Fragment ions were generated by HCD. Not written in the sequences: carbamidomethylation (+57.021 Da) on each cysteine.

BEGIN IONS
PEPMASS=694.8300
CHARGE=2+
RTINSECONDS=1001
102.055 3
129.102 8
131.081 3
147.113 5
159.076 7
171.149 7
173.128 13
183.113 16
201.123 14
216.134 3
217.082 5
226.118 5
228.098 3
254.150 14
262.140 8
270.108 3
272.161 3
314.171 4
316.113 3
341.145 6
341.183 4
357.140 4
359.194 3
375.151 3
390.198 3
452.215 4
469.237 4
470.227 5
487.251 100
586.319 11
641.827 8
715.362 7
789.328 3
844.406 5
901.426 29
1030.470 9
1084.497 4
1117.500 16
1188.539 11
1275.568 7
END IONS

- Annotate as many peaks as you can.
  147.113 y1 +K, 262.140 y2 +D, 390.198 y3 +Q, 487.251 y4 +P, 586.319 y5 +V, 715.362 y6 +E, 844.406 y7 +E, 901.426 y8 +G, 1030.470 y9 +E, 1117.500 y10 +S, 1188.539 y11 +A, 1275.568 y12 +S, 201.123 b2 +LS, 272.161 b3 +A, 359.194 b4 +S, 129.102 y1-H2O, 469.237 y4-H2O, 183.113 b2-H2O, 254.150 b3-H2O, 341.183 b4-H2O, 470.227 b5-H2O, 173.128 a2, 131.081 int(SA-CO), 159.076 int(SA), 217.082 int(SE), 226.118 int(PQ), 316.113 int(EGE), 341.145 int(PQD), 375.151 int(SASE), 102.055 imm E

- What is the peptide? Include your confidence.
  LSASEGEEVPQDK, probability 99%